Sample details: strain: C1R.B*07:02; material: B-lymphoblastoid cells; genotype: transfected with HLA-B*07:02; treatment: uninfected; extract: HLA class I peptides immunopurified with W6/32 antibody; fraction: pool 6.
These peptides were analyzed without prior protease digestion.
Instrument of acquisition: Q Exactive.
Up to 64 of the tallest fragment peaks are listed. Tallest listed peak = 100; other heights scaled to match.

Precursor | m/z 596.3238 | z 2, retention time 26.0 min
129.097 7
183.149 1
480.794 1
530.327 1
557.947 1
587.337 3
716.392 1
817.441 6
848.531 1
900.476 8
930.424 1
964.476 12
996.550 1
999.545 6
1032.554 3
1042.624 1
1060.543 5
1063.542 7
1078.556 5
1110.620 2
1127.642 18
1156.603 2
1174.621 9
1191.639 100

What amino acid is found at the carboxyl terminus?
Residue: leucine or isoleucine (L/I).

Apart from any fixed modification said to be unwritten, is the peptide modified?
Yes: oxidation on M3.

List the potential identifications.
KVM(ox)TEERGIL (confident, 99%)

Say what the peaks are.
prec 1191.639
y8 964.476
y8-CH4SO 900.476
y9 1063.542
y7 817.441
y9-CH4SO 999.545
b9 1060.543
a9 1032.554
y6 716.392
b9-CH4SO 996.550